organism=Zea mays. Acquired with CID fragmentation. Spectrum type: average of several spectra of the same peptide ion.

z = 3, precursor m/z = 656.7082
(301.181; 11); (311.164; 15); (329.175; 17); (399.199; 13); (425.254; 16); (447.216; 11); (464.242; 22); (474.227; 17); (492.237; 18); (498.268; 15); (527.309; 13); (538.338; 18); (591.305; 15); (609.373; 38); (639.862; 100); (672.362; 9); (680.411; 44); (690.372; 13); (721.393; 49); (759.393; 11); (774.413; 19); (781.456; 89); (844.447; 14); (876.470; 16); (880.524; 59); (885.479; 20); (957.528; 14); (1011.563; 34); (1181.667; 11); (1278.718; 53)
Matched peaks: 425.254 [y3 +LHR], 538.338 [y4 +L], 609.373 [y5 +A], 680.411 [y6 +A], 781.456 [y7 +T], 880.524 [y8 +V], 1011.563 [y9 +M], 1181.667 [y11 +GL], 1278.718 [y12 +P], 639.862 [y12²⁺], 721.393 [y13²⁺ +Y], 885.479 [y17²⁺], 527.309 [b6], 690.372 [b7 +Y], 844.447 [b9 +PG], 957.528 [b10 +L], 876.470 [y17-H2O²⁺], 672.362 [b7-H2O], 329.175 [int(GGTL)], 399.199 [int(PGLM)], 498.268 [int(PGLMV)]
Sequences that fit:
#1 VVGGTLYPGLMVTAALLHR - 0.99
PTMs: none
Chemical formula: C90H150N24O23S
Monoisotopic mass: 1967.1026 Da
Order taken from the database: G3-L6, L17-R19